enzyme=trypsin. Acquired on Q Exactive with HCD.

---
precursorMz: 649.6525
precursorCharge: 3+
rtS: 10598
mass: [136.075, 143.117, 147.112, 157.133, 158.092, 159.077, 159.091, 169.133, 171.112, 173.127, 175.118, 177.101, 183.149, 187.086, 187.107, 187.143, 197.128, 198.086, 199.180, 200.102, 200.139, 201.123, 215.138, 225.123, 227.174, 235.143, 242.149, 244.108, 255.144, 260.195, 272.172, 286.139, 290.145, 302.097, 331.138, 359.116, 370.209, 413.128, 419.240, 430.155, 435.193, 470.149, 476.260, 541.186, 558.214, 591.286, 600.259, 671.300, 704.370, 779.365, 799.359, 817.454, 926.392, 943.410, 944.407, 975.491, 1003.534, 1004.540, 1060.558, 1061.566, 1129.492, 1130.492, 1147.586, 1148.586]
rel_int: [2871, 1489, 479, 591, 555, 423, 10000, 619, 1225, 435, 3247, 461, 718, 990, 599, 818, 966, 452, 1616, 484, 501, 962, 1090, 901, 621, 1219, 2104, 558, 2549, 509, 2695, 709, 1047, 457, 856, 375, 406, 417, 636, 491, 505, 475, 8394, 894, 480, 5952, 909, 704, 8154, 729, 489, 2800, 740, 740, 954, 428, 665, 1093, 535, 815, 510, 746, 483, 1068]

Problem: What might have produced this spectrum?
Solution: LQEDDAQSGWILDGFPR
Confidence in the match: highly likely

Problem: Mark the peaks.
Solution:
175.118 → y1
272.172 → y2
419.240 → y3
476.260 → y4
591.286 → y5
704.370 → y6
817.454 → y7
1003.534 → y8
1060.558 → y9
1147.586 → y10
242.149 → b2
158.092 → y1-NH3
255.144 → y2-NH3
225.123 → b2-NH3
199.180 → internal IL-CO
200.102 → internal AQ
227.174 → internal IL
244.108 → internal GW
286.139 → internal LDG
302.097 → internal DDA
331.138 → internal SGW
430.155 → internal DDAQ
159.091 → imm W